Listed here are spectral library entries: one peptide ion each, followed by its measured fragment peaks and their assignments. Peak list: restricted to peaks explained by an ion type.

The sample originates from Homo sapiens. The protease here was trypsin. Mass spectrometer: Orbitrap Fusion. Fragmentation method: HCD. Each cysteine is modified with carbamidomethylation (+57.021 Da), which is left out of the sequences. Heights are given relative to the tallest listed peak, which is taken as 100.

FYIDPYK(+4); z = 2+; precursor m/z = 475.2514
120.081 92% [imm F]
133.127 6% [y1-H2O]
136.076 64% [imm Y]
151.137 11% [y1]
233.128 20% [PY-CO internal]
261.123 16% [PY internal]
283.144 50% [a2]
311.139 11% [b2]
314.201 15% [y2]
411.253 100% [y3]
526.281 18% [y4]
639.365 33% [y5]
802.433 24% [y6]
Conf.: very strong

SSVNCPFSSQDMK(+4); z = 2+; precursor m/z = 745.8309
133.127 5% [y1-H2O]
151.139 7% [y1]
175.072 7% [b2]
256.129 23% [b3-H2O]
282.178 17% [y2]
388.182 19% [b4]
397.202 9% [y3]
548.216 11% [b5]
612.297 16% [y5]
662.273 16% [PFSSQD internal]
699.326 26% [y6]
846.394 11% [y7]
943.454 100% [y8]
1103.479 21% [y9]
1217.515 10% [y10]
Conf.: very strong